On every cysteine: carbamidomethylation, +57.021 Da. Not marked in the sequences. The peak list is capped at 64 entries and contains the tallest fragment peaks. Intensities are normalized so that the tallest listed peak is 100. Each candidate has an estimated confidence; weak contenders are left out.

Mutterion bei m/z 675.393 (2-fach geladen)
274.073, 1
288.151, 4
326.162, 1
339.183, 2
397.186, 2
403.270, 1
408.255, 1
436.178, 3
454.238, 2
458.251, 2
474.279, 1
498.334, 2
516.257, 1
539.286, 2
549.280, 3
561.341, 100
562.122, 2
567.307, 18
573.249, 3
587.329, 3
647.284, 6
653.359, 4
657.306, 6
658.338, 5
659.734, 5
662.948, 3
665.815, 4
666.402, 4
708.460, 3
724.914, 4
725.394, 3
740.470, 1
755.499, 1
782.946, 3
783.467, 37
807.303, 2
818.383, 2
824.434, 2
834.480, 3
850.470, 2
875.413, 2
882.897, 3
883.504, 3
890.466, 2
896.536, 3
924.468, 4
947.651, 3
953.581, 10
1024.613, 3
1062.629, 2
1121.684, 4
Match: DLPAGLPVLADLR (confidence 0.99)
PTMs: none; Calculated mass: 1348.7715 Da; Explained intensity: 64%; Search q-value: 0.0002; Source protein: Proline--tRNA ligase (proS, A0A1E7YPT6); Location: 340-352; Species: Acidithiobacillus caldus; Order not shown by the fragments: D1-L2, P7-V8, A10-R13
Identified fragments:
274.073, 1 unknown
288.151, 4 unknown
326.162, 1 b3
339.183, 2 unknown
397.186, 2 unknown
403.270, 1 unknown
408.255, 1 unknown
436.178, 3 unknown
454.238, 2 b5
458.251, 2 unknown
474.279, 1 y4
498.334, 2 unknown
516.257, 1 unknown
539.286, 2 unknown
549.280, 3 unknown
561.341, 100 y11^2
562.122, 2 unknown
567.307, 18 b6
573.249, 3 unknown
587.329, 3 y5
647.284, 6 unknown
653.359, 4 unknown
657.306, 6 unknown
658.338, 5 unknown
659.734, 5 unknown
662.948, 3 unknown
665.815, 4 unknown
666.402, 4 precursor-H2O^2
708.460, 3 unknown
724.914, 4 unknown
725.394, 3 unknown
740.470, 1 unknown
755.499, 1 unknown
782.946, 3 unknown
783.467, 37 y7
807.303, 2 unknown
818.383, 2 unknown
824.434, 2 unknown
834.480, 3 unknown
850.470, 2 unknown
875.413, 2 unknown
882.897, 3 unknown
883.504, 3 unknown
890.466, 2 unknown
896.536, 3 y8
924.468, 4 unknown
947.651, 3 unknown
953.581, 10 y9
1024.613, 3 y10
1062.629, 2 unknown
1121.684, 4 y11

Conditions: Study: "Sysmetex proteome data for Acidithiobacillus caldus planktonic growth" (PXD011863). Sample source (organism): Acidithiobacillus caldus. Recorded for this sample: material: planktonic cells. Digestion: trypsin. Spectra were acquired on LTQ Orbitrap Elite. Fragment m/z values are singly charged equivalents where a charge could be assigned, and as recorded otherwise.